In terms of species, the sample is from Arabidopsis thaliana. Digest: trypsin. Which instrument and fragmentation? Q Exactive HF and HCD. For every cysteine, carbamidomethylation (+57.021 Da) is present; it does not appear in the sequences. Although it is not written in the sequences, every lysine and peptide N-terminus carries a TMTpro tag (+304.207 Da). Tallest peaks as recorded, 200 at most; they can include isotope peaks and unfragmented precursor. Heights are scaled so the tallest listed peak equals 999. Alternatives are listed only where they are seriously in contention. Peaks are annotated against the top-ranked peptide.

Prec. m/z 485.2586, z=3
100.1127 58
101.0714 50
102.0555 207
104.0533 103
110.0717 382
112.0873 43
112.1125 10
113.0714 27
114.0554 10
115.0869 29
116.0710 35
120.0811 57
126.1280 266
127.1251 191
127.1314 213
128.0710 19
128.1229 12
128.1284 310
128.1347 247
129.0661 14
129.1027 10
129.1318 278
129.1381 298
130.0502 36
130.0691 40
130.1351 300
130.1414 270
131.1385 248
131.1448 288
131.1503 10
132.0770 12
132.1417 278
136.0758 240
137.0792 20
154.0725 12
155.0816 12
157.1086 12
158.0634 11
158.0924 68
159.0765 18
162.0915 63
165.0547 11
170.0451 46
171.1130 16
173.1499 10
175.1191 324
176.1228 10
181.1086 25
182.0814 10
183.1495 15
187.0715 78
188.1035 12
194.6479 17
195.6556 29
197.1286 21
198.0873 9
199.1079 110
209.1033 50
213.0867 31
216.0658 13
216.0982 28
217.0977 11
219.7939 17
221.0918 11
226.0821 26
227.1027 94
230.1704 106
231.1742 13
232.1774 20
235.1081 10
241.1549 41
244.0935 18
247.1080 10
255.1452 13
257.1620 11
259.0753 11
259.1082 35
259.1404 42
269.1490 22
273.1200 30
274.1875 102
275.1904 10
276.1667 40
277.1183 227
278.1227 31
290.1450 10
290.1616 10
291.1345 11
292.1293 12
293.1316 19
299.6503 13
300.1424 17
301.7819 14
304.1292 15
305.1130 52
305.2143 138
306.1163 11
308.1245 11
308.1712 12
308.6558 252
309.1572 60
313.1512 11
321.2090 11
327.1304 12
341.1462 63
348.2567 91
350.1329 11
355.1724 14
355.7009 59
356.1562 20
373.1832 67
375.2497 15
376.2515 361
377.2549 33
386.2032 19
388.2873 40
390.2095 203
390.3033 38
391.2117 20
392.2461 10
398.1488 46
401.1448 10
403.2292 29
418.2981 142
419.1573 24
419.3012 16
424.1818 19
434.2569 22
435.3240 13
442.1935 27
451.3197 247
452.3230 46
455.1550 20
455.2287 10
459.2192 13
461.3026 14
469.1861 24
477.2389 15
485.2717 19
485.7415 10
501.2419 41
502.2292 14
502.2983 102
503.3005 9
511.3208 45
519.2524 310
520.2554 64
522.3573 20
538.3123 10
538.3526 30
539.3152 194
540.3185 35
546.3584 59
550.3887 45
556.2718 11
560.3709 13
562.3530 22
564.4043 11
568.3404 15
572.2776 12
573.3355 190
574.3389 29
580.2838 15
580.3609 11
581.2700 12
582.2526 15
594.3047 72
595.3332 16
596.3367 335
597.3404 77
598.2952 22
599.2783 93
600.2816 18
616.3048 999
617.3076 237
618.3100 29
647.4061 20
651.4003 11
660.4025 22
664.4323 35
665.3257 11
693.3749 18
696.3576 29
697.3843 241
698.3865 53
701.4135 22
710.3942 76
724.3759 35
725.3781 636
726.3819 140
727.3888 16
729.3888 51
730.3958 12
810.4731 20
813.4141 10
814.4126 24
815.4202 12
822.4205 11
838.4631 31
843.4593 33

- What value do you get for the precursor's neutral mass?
  Taking the proton mass 1.00728 off the m/z and then multiplying by 3 gives 1452.754 Da.

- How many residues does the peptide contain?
  Peptide length = 10 residues.

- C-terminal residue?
  Arginine (R).

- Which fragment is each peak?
  175.1191	y1
276.1667	y2
390.2095	y3
519.2524	y4
616.3048	y5
308.6558	y5^2+
729.3888	y6
376.2515	b1
539.3152	b2
596.3367	b3
725.3781	b4
838.4631	b5
157.1086	y1-18
158.0924	y1-17
259.1404	y2-17
373.1832	y3-17
501.2419	y4-18
502.2292	y4-17
598.2952	y5-18
599.2783	y5-17
299.6503	y5-18^2+
300.1424	y5-17^2+
348.2567	a1
511.3208	a2
568.3404	a3
697.3843	a4
810.4731	a5
727.3888	precursor^2+
159.0765	GE-28 internal
187.0715	GE internal
188.1035	NT-28 internal
198.0873	NT-18 internal
199.1079	PE-28 internal
216.0982	NT internal
221.0918	YG internal
226.0821	EN-18 internal
227.1027	PE internal
244.0935	EN internal
341.1462	PEN internal
350.1329	YGE internal
442.1935	PENT internal
102.0555	immonium E
112.0873	immonium R-17
136.0758	immonium Y
305.2143	intact tag
126.1280	reporter ion
127.1251	reporter ion
127.1314	reporter ion
128.1229	reporter ion
128.1284	reporter ion
128.1347	reporter ion
129.1318	reporter ion
129.1381	reporter ion
130.1351	reporter ion
130.1414	reporter ion
131.1385	reporter ion
131.1448	reporter ion
131.1503	reporter ion
132.1417	reporter ion
137.0792	immonium Y iso1
176.1228	y1 iso1
309.1572	y5^2+ iso1
377.2549	b1 iso1
391.2117	y3 iso1
520.2554	y4 iso1
540.3185	b2 iso1
597.3404	b3 iso1
600.2816	y5-17 iso1
617.3076	y5 iso1
618.3100	y5 iso2
698.3865	a4 iso1
726.3819	b4 iso1
730.3958	y6 iso1

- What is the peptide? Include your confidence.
  AYGELPENTR
Estimated confidence: firm

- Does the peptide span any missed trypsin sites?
  Zero missed sites.

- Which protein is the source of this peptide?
  Eukaryotic translation initiation factor 4C (MXH1.2, F4K1D3), residues 105 to 114 (not unique: other genes encoding it, 4).